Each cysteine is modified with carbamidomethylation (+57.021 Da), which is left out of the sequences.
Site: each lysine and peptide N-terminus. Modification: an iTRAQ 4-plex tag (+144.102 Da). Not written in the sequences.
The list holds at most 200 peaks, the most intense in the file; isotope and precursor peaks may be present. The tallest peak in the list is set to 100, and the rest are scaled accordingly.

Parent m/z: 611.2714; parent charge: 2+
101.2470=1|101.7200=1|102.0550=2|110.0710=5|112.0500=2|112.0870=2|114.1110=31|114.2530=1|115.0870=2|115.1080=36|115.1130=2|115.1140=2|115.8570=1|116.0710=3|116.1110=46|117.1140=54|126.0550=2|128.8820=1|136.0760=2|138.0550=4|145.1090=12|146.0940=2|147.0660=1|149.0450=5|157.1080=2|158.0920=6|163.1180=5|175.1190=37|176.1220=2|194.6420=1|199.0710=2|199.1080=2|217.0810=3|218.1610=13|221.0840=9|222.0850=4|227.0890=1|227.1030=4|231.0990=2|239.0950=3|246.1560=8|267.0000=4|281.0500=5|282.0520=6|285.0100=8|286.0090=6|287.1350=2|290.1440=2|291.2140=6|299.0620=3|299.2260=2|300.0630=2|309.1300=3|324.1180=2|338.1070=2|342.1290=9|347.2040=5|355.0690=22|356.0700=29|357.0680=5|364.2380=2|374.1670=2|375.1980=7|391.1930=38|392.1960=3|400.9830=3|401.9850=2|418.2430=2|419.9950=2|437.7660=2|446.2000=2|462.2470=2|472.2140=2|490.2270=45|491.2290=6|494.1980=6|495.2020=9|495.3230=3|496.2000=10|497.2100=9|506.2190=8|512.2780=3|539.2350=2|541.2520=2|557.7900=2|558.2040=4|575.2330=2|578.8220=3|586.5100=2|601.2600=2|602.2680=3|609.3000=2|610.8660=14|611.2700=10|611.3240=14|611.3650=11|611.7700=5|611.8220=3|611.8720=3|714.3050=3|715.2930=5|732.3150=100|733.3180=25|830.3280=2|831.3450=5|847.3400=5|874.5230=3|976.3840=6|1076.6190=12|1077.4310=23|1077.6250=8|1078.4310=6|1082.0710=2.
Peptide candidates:
#1 TEDPEDSER - secure, 99%
Chemical formula: C45[13C]3H76N13[15N]O23 | Protein match: Patched domain-containing protein 3 (Ptchd3, Q0EEE2) | Position in protein: 286-294 | Species: Mus musculus | Precursor neutral mass: 1220.528 Da | Residues the ladder does not order: P4-E5, S7-E8
Fragment matches:
y1	175.1190
y3	391.1930
y4	506.2190
y6	732.3150
y7	847.3400
y8	976.3840
b1	246.1560
b2	375.1980
b3	490.2270
b6	831.3450
y1-H2O	157.1080
y1-NH3	158.0920
y2-NH3	287.1350
y3-NH3	374.1670
y5-H2O(2+)	309.1300
y6-H2O	714.3050
y6-NH3	715.2930
b3-H2O	472.2140
a1	218.1610
a2	347.2040
prec-H2O(2+)	602.2680
prec(2+)	611.2700
SE-H2O internal	199.0710
PE-CO internal	199.1080
SE internal	217.0810
PE internal	227.1030
EDP-H2O internal	324.1180
EDP internal	342.1290
PEDSE internal	558.2040
E immonium	102.0550
R-NH3 immonium	112.0870
intact tag	145.1090
tag reporter	114.1110
tag reporter	115.1080
tag reporter	115.1130
tag reporter	115.1140
tag reporter	116.1110
tag reporter	117.1140
y1 M+1	176.1220
y3 M+1	392.1960
b3 M+1	491.2290
prec(2+) M+1	611.7700
y6 M+1	733.3180

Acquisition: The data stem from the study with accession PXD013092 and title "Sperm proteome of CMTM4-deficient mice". Sampled organism(s): Mus musculus. Sample details: material: sperm; itraq mix: Cmtm4 knockout and wild type. The proteins underwent trypsin digestion. For these measurements the instrument was Q Exactive.